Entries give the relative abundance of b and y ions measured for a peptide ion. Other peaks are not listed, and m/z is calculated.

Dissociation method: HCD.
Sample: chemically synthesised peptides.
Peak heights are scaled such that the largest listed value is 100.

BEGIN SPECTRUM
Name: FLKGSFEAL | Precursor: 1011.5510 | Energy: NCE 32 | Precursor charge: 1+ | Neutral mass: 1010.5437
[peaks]
(880.4564, 35.3) b8
(864.4825, 10.1) y8
(809.4192, 39.0) b7
(751.3985, 100.0) y7
(680.3766, 30.1) b6
(533.3082, 37.7) b5
(446.2762, 39.7) b4
(389.2547, 9.5) b3
(261.1598, 15.1) b2
END SPECTRUM

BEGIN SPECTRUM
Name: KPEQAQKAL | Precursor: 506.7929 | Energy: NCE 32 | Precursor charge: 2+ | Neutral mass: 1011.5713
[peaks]
(884.4836, 49.2) y8
(810.4468, 35.8) b7
(787.4308, 19.1) y7
(682.3519, 100.0) b6
(554.2933, 43.6) b5
(442.7455, 30.4) y8^2+
(441.2456, 69.2) b8^2+
(331.2340, 33.0) y3
(226.1550, 27.8) b2
(203.1390, 29.0) y2
(132.1019, 23.6) y1
END SPECTRUM

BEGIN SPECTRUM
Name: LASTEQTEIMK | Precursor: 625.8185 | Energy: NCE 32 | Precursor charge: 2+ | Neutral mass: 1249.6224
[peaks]
(1137.5457, 28.5) y10
(1066.5085, 100.0) y9
(979.4765, 31.2) y8
(878.4288, 41.7) y7
(860.3996, 10.2) b8
(749.3862, 33.7) y6
(731.3570, 6.2) b7
(621.3276, 26.4) y5
(533.7579, 3.0) y9^2+
(520.2800, 11.7) y4
(490.2419, 4.1) y8^2+
(391.2374, 14.6) y3
(278.1533, 20.8) y2
(272.1605, 9.6) b3
(185.1284, 64.3) b2
(147.1128, 16.3) y1
END SPECTRUM

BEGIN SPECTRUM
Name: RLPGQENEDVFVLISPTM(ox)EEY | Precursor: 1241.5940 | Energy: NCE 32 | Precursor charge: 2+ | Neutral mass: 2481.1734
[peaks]
(1697.8857, 10.8) b15
(1610.8536, 34.4) b14
(1497.7697, 24.6) b13
(1384.6855, 31.7) b12
(1285.6172, 20.3) b11
(1138.5487, 25.5) b10
(1098.5023, 4.2) y9
(1039.4803, 50.6) b9
(985.4183, 3.5) y8
(924.4534, 10.8) b8
(872.3342, 92.8) y7
(785.3022, 100.0) y6
(749.3884, 7.4) b13^2+
(692.8464, 13.8) b12^2+
(688.2495, 8.3) y5
(681.3679, 7.8) b6
(643.3122, 18.5) b11^2+
(587.2018, 18.1) y4
(569.7780, 7.8) b10^2+
(311.1237, 2.1) y2
(270.1924, 12.5) b2
(182.0812, 2.9) y1
END SPECTRUM

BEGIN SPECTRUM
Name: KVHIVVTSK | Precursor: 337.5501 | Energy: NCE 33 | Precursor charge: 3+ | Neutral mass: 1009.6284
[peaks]
(533.3293, 28.6) y5
(478.3136, 26.7) b4
(434.2609, 43.9) y4
(365.2296, 48.1) b3
(335.1925, 91.1) y3
(234.1448, 96.6) y2
(147.1128, 100.0) y1
END SPECTRUM

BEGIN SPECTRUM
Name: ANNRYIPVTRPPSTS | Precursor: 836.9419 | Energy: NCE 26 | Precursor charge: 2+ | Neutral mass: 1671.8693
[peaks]
(1217.6525, 24.2) y11
(1185.6487, 19.8) b10
(1054.5891, 12.4) y10
(941.5051, 87.4) y9
(829.4315, 25.2) b7
(784.4206, 59.5) b14^2+
(744.4019, 14.0) y13^2+
(732.3787, 59.2) b6
(593.3280, 85.2) b10^2+
(488.2351, 100.0) y5
(456.2314, 40.0) b4
END SPECTRUM

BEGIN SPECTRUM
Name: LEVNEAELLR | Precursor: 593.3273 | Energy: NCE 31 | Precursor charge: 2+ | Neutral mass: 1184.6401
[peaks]
(1072.5634, 14.3) y9
(943.5208, 100.0) y8
(844.4523, 85.9) y7
(785.3676, 0.6) b7
(730.4094, 33.4) y6
(601.3668, 46.6) y5
(585.2878, 3.1) b5
(530.3297, 18.9) y4
(472.2640, 3.6) y8^2+
(456.2453, 2.7) b4
(422.7298, 2.0) y7^2+
(401.2871, 12.7) y3
(342.2024, 7.2) b3
(288.2030, 7.4) y2
(243.1339, 90.8) b2
(175.1190, 10.0) y1
END SPECTRUM

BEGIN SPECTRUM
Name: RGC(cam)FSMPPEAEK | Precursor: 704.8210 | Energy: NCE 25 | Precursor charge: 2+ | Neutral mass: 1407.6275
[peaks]
(1262.5293, 40.9) b11
(1133.4867, 29.7) b10
(1062.4496, 36.0) b9
(1035.4816, 6.1) y9
(836.3542, 5.1) b7
(739.3015, 100.0) b6
(670.3406, 65.7) y6
(608.2609, 7.2) b5
(573.2878, 9.4) y5
(567.2469, 10.7) b10^2+
(418.6807, 9.5) b7^2+
(347.1925, 31.5) y3
(276.1554, 18.8) y2
(147.1128, 39.0) y1
END SPECTRUM

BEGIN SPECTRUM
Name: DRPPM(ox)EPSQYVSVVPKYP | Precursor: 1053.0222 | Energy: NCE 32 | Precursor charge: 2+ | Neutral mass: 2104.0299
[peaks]
(1601.7628, 21.0) b14
(1502.6945, 6.1) b13
(1403.6260, 4.3) b12
(1316.5940, 5.1) b11
(1217.5255, 8.1) b10
(1054.4623, 17.2) b9
(995.5088, 30.5) y17^2+
(995.4906, 30.5) b17^2+
(801.3851, 7.6) b14^2+
(751.8508, 7.5) b13^2+
(742.3188, 16.0) b6
(702.3167, 31.5) b12^2+
(658.8006, 24.2) b11^2+
(613.2762, 4.2) b5
(609.2664, 53.7) b10^2+
(603.3501, 7.8) y5
(527.7347, 10.7) b9^2+
(504.2816, 100.0) y4
(407.2289, 9.5) y3
(279.1339, 74.6) y2
(272.1353, 24.3) b2
(116.0706, 9.6) y1
END SPECTRUM

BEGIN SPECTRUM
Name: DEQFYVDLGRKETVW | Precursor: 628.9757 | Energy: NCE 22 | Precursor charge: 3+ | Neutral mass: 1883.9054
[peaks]
(1202.6528, 0.4) y10
(1103.5844, 0.6) y9
(988.5574, 0.9) y8
(897.3625, 0.3) b7
(885.4465, 0.4) y14^2+
(875.4734, 0.5) y7
(840.9150, 2.6) b14^2+
(820.9252, 71.0) y13^2+
(791.3808, 0.3) b13^2+
(782.3356, 0.9) b6
(756.8959, 100.0) y12^2+
(740.8570, 0.3) b12^2+
(683.3617, 66.9) y11^2+
(662.3508, 0.2) y5
(612.2882, 0.3) b10^2+
(601.8300, 29.5) y10^2+
(552.2958, 16.6) y9^2+
(534.2559, 0.2) y4
(520.2038, 11.7) b4
(494.7823, 12.3) y8^2+
(438.2403, 2.3) y7^2+
(409.7296, 0.2) y6^2+
(405.2133, 0.4) y3
(373.1354, 46.2) b3
(304.1656, 1.7) y2
(245.0768, 84.5) b2
(205.0972, 13.6) y1
END SPECTRUM